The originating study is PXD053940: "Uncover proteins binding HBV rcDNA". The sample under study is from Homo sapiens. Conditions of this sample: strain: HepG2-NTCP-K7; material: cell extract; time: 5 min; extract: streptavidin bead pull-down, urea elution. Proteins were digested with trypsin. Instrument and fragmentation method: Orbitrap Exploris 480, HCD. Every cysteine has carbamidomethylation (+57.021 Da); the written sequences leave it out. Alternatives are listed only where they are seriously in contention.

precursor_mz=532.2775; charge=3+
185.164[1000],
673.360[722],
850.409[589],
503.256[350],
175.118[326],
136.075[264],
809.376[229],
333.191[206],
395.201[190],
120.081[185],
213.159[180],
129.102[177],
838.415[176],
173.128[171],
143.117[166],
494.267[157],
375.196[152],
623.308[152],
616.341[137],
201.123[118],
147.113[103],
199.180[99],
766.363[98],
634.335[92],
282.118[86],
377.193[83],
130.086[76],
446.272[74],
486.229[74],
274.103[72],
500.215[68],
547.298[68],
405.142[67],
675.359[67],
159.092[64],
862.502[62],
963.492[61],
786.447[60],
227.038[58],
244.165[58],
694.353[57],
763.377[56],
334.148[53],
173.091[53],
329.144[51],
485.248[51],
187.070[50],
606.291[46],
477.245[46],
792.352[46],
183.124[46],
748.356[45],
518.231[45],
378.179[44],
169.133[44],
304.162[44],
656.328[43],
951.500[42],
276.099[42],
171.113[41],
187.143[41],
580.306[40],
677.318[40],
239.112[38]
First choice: (carb)-HTLVEADIGIQAER - probable
Molecular formula: C67H111N21O24
Calculated monoisotopic mass: 1593.8111 Da
Mass error: -0.3 ppm
Cleavages seen: 12 of 13
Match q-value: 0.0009
Observed mass: 1593.811 Da
Order not fixed by the main ion series: H1-T2
Ions assigned:
673.360	y6
503.256	y4
175.118	y1
809.376	b7
395.201	b3
494.267	b4
375.196	y3
623.308	b5
616.341	y5
282.118	b2
377.193	b3-H2O
486.229	y4-NH3
786.447	y7
694.353	b6
329.144	QAE internal
485.248	y4-H2O
304.162	y2
656.328	y6-NH3